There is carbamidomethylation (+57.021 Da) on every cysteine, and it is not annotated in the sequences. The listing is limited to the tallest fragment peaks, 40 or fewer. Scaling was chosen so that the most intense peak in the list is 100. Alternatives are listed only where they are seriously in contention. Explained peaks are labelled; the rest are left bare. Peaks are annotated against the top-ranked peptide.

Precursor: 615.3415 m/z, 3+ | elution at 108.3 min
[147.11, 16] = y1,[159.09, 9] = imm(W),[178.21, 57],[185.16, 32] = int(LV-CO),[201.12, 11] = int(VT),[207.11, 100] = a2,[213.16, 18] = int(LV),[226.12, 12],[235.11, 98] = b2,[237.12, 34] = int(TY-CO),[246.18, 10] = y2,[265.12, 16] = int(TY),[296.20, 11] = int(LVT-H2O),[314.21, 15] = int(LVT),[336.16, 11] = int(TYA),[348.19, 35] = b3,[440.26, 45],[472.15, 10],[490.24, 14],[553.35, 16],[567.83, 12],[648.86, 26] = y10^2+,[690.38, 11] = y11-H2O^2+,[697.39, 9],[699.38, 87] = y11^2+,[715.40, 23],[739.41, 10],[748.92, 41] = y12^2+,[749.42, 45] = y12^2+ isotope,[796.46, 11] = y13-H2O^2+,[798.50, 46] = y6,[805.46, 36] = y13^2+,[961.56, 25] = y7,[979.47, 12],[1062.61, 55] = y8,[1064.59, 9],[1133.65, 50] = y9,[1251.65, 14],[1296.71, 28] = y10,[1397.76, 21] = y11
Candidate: YALVTYATYPRIWVK, 99%
Formula: C91H134N20O21
Calculated mass: 1843.0032 Da
Matched intensity: 79%
Bond coverage: 10 of 14
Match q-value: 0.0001
Observed mass: 1843.003 Da
Order taken from the database: Y1-A2, P10-W13

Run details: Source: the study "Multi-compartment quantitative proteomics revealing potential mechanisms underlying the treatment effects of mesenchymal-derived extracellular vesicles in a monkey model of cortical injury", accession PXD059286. Taxonomy: Macaca mulatta. Experimental condition: material: depleted plasma; health: cortical injury of primary motor cortex; time: 14 days after injury (before second infusion). Enzymatic digestion was performed using trypsin. Which instrument and fragmentation? Orbitrap Fusion Lumos and HCD.